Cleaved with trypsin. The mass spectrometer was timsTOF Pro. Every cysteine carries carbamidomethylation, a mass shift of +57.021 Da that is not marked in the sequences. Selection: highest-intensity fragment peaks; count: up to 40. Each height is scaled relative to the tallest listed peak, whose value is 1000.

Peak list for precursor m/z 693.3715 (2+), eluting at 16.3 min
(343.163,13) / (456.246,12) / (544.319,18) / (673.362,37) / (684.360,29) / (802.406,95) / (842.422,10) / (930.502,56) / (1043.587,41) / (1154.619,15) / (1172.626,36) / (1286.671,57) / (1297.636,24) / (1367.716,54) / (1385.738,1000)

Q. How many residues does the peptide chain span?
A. The peptide is 11 residues long.

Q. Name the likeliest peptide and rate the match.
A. VNELKEELQQR, 99%

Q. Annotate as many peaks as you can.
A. y4 at 544.319; y5 at 673.362; y6 at 802.406; y7 at 930.502; y8 at 1043.587; y9 at 1172.626; y10 at 1286.671; b3 at 343.163; b4 at 456.246; b7 at 842.422; y9-18 at 1154.619; precursor at 1385.738

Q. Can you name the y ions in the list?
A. y4, y5, y6, y7, y8, y9 and y10.

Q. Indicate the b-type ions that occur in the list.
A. b3, b4 and b7.

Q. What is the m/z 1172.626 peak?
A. For m/z 1172.626, the assignment is y9: the last 9 residues (ELKEELQQR), charge 1+.

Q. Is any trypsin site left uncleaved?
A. 1 found, after K5.